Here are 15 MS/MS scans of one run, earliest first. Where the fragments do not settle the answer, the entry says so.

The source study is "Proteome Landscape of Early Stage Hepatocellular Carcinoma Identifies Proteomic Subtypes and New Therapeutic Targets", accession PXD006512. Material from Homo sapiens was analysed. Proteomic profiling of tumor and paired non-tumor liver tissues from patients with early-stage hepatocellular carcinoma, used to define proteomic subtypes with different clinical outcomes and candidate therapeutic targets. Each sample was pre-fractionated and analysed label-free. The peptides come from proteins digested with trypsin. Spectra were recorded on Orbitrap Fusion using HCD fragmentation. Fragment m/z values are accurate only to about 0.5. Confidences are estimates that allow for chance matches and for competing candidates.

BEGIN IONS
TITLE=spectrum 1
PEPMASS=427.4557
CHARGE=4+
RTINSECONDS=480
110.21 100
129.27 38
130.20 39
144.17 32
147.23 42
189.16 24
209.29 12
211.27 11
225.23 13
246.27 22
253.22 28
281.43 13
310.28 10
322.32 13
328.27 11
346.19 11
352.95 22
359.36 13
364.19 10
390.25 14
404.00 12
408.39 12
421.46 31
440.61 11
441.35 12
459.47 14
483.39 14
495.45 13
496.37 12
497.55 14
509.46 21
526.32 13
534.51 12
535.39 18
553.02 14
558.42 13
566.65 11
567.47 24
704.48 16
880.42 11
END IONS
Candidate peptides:
#1 DTDHGPQN[Deamidated]HHAHLVK (confidence 75%)
#2 DTDHGPQ[Deamidated]NHHAHLVK (confidence 15%)
Positional isomers that this scan does not fully resolve.
Identified fragments (best match): {"H immonium": 110.21, "y1-H2O": 129.27, "y1-NH3": 130.20, "y1": 147.23, "a2": 189.16, "y2": 246.27, "y7 3+": 281.43, "y6 2+": 352.95, "y3": 359.36, "y7 2+": 421.46, "y12 3+": 459.47, "y4": 496.37, "b5": 526.32, "y5": 567.47, "y6": 704.48}

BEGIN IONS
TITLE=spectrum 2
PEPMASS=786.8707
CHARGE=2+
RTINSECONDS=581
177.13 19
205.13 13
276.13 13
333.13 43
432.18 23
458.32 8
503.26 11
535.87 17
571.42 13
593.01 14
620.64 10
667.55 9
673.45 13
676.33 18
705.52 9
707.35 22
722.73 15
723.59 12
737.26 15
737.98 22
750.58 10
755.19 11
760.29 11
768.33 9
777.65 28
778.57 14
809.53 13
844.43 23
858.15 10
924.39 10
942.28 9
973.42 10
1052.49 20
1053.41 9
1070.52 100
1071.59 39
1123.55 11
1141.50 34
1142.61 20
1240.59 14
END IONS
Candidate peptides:
#1 GFQVAPEHHNDH[Carbamidomethyl]K (confidence 35%)
#2 GFQVAPEHH[Carbamidomethyl]NDHK (confidence 30%)
Positional isomers that this scan does not fully resolve.
Identified fragments (best match): {"a2": 177.13, "b2": 205.13, "b3": 333.13, "b4": 432.18, "b5": 503.26, "y8 2+": 535.87, "y9 2+": 571.42, "y5": 707.35, "y6": 844.43, "y7": 973.42, "y8-H2O": 1052.49, "y8-H2O 13C": 1053.41, "y8": 1070.52, "y8 13C": 1071.59, "y9-H2O": 1123.55, "y9": 1141.50, "y9 13C": 1142.61, "y10": 1240.59}

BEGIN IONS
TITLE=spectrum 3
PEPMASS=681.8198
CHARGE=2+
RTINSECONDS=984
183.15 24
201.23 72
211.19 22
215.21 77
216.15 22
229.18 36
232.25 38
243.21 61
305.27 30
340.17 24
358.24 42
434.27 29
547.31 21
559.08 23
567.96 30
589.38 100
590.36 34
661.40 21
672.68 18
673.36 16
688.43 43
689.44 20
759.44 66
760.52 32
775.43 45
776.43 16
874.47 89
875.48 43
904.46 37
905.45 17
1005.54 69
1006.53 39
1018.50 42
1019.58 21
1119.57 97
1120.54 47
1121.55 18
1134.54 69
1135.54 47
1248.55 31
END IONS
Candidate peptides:
#1 EVEMDAVGK[Carbamidomethyl]DGR (confidence 70%)
Identified fragments: {"a2": 201.23, "b2-H2O": 211.19, "y2-NH3": 215.21, "b2": 229.18, "y2": 232.25, "b3-H2O": 340.17, "b3": 358.24, "y10-H2O 2+": 559.08, "y10 2+": 567.96, "y5": 589.38, "y5 13C": 590.36, "p-H2O 2+": 672.68, "y6": 688.43, "y6 13C": 689.44, "y7": 759.44, "y7 13C": 760.52, "y8": 874.47, "y8 13C": 875.48, "y9": 1005.54, "y9 13C": 1006.53, "y10": 1134.54, "y10 13C": 1135.54}

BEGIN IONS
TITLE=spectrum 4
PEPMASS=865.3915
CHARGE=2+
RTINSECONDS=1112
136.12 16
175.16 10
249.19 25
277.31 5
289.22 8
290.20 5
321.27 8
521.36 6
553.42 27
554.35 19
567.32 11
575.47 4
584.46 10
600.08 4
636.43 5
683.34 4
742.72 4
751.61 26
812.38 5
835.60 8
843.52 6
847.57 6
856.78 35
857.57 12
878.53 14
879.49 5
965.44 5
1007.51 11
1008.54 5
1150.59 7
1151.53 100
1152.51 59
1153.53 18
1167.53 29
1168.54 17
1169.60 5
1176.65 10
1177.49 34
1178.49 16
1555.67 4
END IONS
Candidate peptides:
#1 VETSDEEIHDLHQR, carrying a sodium ion in place of a proton (+21.982 Da) at an undetermined site (confidence 40%)
Identified fragments: {"y1": 175.16, "y4": 553.42, "b6": 683.34, "b7": 812.38, "p-H2O 2+": 856.78, "y9": 1176.65, "b10": 1177.49, "b10 13C": 1178.49, "b13": 1555.67}

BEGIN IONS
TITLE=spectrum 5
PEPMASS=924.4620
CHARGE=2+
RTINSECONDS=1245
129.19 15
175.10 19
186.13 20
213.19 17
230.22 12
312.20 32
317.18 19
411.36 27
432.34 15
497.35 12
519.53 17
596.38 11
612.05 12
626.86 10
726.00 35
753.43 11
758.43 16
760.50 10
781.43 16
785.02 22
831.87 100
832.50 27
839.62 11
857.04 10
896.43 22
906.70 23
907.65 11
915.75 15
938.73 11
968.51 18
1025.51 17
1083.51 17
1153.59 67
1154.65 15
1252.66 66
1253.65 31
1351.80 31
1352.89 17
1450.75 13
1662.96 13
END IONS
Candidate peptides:
#1 GQPDVVVKEDEEYK[Carbamidomethyl]R (confidence 65%)
Identified fragments: {"y1": 175.10, "b2": 186.13, "b5": 497.35, "b6": 596.38, "y9 2+": 626.86, "y11 2+": 726.00, "y5": 781.43, "y13 2+": 831.87, "y6": 896.43, "p-H2O 2+": 915.75, "y7": 1025.51, "y8": 1153.59, "y8 13C": 1154.65, "y9": 1252.66, "y9 13C": 1253.65, "y10": 1351.80, "y10 13C": 1352.89, "y11": 1450.75, "y13": 1662.96}

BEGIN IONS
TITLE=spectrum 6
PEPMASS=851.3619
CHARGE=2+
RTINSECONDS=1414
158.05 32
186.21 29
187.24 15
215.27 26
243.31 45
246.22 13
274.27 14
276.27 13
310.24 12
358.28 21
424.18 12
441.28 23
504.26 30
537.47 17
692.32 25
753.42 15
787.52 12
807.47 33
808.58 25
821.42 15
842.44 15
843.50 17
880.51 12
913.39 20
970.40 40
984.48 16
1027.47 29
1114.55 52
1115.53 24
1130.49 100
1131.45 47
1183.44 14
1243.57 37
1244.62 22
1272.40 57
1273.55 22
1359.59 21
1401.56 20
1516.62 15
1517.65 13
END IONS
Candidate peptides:
#1 NADGTIC[Carbamidomethyl]YDSTH[Carbamidomethyl]YK (confidence 90%)
Identified fragments: {"a2": 158.05, "b2": 186.21, "y2": 310.24, "b4": 358.28, "b5-H2O": 441.28, "y3": 504.26, "y5": 692.32, "y6": 807.47, "p-H2O 2+": 842.44, "y7": 970.40, "y8": 1130.49, "y8 13C": 1131.45, "y9": 1243.57, "y9 13C": 1244.62, "y11": 1401.56, "y12": 1516.62, "y12 13C": 1517.65}

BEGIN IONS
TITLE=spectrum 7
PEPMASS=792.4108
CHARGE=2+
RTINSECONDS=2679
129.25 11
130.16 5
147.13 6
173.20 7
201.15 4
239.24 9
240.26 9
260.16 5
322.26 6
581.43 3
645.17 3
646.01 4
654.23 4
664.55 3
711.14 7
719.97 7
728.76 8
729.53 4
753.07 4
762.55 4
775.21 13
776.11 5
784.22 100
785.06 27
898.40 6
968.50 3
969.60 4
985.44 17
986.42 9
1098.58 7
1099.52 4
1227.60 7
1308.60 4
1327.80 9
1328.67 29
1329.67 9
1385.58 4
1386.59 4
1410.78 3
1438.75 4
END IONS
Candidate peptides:
#1 QKTEEELLETTLK with a sodium ion in place of a proton (+21.982 Da) (unlocalised) (confidence 40%)
Identified fragments: {"y1-H2O": 129.25, "y1": 147.13, "b2-H2O": 239.24, "y2": 260.16, "y11 2+": 664.55, "p-NH3 2+": 784.22, "y8": 968.50, "y11": 1327.80, "y12-NH3": 1438.75}

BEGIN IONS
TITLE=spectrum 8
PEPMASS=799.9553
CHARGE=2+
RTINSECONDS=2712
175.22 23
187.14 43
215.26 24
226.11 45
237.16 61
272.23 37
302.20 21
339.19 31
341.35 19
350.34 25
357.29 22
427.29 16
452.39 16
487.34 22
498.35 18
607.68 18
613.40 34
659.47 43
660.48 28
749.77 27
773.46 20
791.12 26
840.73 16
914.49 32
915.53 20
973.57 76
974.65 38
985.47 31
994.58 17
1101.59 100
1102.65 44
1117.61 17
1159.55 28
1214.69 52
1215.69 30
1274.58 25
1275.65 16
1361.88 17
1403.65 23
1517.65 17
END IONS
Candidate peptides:
#1 TIGIIGAPFSK[Carbamidomethyl]GQPR (confidence 65%)
Identified fragments: {"y1": 175.22, "a2": 187.14, "b2": 215.26, "y2 or b3": 272.23, "a4": 357.29, "y8 2+": 487.34, "b5": 498.35, "y14 2+": 749.77, "p-H2O 2+": 791.12, "y8": 973.57, "y8 13C": 974.65, "y10": 1101.59, "y10 13C": 1102.65, "y11": 1214.69, "y11 13C": 1215.69}

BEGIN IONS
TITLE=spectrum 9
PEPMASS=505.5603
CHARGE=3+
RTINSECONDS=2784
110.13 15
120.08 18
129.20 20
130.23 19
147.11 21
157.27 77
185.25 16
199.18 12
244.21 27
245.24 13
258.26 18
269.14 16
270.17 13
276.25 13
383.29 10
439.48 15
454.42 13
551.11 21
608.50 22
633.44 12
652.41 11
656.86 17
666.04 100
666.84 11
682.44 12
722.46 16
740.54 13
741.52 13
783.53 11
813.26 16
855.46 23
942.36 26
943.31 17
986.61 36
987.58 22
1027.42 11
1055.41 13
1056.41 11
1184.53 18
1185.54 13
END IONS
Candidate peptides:
#1 AIDDNMSLDEIEK with a sodium ion in place of a proton (+21.982 Da); the site is not settled (confidence 90%)
Identified fragments: {"y1-H2O": 129.20, "y1": 147.11, "a2": 157.27, "b2": 185.25, "y2-H2O": 258.26, "y2": 276.25, "y9 2+": 551.11, "y10 2+": 608.50, "y11-H2O 2+": 656.86, "y11 2+": 666.04, "y12 2+": 722.46, "y7": 855.46, "y8": 986.61, "y8 13C": 987.58}

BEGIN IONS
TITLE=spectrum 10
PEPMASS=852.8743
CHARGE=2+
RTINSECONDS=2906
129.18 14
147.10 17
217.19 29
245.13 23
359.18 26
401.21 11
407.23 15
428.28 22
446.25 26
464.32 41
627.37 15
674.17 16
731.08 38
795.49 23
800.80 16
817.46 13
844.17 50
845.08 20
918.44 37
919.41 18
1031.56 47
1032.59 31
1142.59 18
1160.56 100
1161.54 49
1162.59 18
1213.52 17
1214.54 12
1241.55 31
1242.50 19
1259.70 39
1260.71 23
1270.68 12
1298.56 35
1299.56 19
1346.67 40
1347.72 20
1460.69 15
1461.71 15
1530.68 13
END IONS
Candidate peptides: unassigned

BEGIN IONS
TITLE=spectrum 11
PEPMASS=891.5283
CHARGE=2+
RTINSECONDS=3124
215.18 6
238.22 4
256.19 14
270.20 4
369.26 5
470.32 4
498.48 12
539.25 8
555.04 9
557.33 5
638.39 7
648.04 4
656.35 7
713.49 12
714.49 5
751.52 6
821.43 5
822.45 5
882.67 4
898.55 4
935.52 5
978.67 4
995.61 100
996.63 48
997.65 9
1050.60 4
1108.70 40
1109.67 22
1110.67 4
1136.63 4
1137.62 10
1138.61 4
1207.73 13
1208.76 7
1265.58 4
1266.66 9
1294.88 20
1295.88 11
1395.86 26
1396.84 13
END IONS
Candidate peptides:
#1 ATTITSVLPK[Carbamidomethyl]PALVASR (confidence 40%)
Identified fragments: {"b3-H2O": 256.19, "b4-H2O": 369.26, "b5-H2O": 470.32, "y9 2+": 498.48, "y10 2+": 555.04, "b6-H2O": 557.33, "y12 2+": 648.04, "b7-H2O": 656.35, "y7": 713.49, "y7 13C": 714.49, "p-H2O 2+": 882.67, "y8": 898.55, "y9-NH3": 978.67, "y9": 995.61, "y9 13C": 996.63, "y10": 1108.70, "y10 13C": 1109.67, "y11": 1207.73, "y11 13C": 1208.76, "y12": 1294.88, "y12 13C": 1295.88, "y13": 1395.86, "y13 13C": 1396.84}

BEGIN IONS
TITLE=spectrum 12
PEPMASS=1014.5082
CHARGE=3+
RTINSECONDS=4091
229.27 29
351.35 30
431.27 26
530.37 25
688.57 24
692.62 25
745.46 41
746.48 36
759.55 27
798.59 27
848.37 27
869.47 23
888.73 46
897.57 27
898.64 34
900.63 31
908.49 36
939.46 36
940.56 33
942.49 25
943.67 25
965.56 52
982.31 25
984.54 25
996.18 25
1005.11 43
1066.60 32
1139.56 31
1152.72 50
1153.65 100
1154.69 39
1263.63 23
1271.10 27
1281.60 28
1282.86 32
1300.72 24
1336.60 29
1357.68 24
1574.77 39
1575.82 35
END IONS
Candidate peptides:
#1 IDAASPLEK[Carbamidomethyl]VC[Carbamidomethyl]LIGC[Carbamidomethyl]GFSTGYGSAVNVAK (confidence 70%)
Identified fragments: {"b2": 229.27, "y4": 431.27, "y5": 530.37, "y7": 688.57, "y8": 745.46, "y15 2+": 759.55, "y9": 908.49, "y10": 965.56, "y11": 1066.60, "y12": 1153.65, "y12 13C": 1154.69, "y13": 1300.72, "y25 2+ or b12-H2O": 1336.60, "y14": 1357.68, "y16": 1574.77, "y16 13C": 1575.82}

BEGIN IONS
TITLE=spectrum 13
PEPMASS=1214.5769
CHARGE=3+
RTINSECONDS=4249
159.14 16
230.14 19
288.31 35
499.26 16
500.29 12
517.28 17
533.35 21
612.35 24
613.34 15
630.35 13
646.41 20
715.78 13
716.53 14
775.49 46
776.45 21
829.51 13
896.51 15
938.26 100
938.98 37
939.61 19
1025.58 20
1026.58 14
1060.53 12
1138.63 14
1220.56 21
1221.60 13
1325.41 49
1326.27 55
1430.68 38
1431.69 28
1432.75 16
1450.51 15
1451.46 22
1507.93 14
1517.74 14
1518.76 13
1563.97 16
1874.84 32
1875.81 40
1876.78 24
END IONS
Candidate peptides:
#1 NN[Deamidated]WTLLSYPGAGHLIEPPYSPLC[Carbamidomethyl]C[Carbamidomethyl]ASTTHDLR (confidence 75%)
#2 N[Deamidated]NWTLLSYPGAGHLIEPPYSPLC[Carbamidomethyl]C[Carbamidomethyl]ASTTHDLR (confidence 15%)
Positional isomers that this scan does not fully resolve.
Identified fragments (best match): {"W immonium": 159.14, "b2": 230.14, "y2": 288.31, "b4-H2O": 499.26, "b4": 517.28, "b5-H2O": 612.35, "b5": 630.35, "y12 2+": 715.78, "y7": 829.51, "y16 2+ or y25 3+": 938.26, "y9": 1060.53, "y30 3+": 1138.63, "y10": 1220.56, "y10 13C": 1221.60, "y24 2+": 1325.41, "y12": 1430.68, "y12 13C": 1431.69, "y26 2+": 1450.51, "y13": 1517.74, "y13 13C": 1518.76, "y16": 1874.84, "y16 13C": 1875.81}

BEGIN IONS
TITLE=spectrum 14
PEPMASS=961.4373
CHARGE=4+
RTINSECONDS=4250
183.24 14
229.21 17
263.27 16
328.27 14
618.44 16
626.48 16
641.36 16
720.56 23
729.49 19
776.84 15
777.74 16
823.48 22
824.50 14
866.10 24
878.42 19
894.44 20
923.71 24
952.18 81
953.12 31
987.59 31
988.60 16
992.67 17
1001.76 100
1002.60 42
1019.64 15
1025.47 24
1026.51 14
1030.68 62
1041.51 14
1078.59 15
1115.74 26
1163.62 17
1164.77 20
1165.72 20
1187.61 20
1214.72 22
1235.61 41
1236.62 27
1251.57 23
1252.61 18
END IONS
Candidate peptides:
#1 AFITHAGSHGVYESIC[Carbamidomethyl]N[Deamidated]GVPMVM[Oxidation]MPLFGDQMDNAK isolated at M+1 (confidence 85%)
Identified fragments: {"y11 2+": 618.44, "b6": 641.36, "b14 2+": 729.49, "b16 2+": 866.10, "y8": 878.42, "a9": 894.44, "b17 2+": 923.71, "b18 2+": 952.18, "b19-H2O 2+": 992.67, "b19 2+": 1001.76, "y9": 1025.47, "y9 13C": 1026.51, "b11": 1078.59, "b21 2+": 1115.74, "y11": 1235.61}

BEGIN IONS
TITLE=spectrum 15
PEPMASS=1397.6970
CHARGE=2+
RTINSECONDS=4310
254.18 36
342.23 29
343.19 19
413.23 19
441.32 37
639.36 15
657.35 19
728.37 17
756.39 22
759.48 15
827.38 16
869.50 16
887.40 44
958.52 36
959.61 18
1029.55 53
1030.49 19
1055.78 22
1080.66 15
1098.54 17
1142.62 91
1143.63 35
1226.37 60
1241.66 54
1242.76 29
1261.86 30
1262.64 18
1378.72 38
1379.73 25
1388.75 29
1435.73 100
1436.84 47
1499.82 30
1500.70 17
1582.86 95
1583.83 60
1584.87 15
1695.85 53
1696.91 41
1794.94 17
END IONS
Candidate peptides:
#1 ATVAPEDVSEVIFGHVLAAGC[Carbamidomethyl]GQNPVR isolated at M+1 (confidence 70%)
Identified fragments: {"b3-H2O": 254.18, "b4": 343.19, "y8-H2O": 869.50, "y8": 887.40, "y9": 958.52, "y9 13C": 959.61, "y10": 1029.55, "y10 13C": 1030.49, "y20 2+": 1055.78, "b11-H2O": 1080.66, "b11": 1098.54, "y11": 1142.62, "y11 13C": 1143.63, "y23 2+": 1226.37, "y12": 1241.66, "y12 13C": 1242.76, "y24 2+": 1261.86, "y13": 1378.72, "y13 13C": 1379.73, "y14": 1435.73, "y14 13C": 1436.84, "y15": 1582.86, "y15 13C": 1583.83, "y16": 1695.85, "y16 13C": 1696.91, "y17": 1794.94}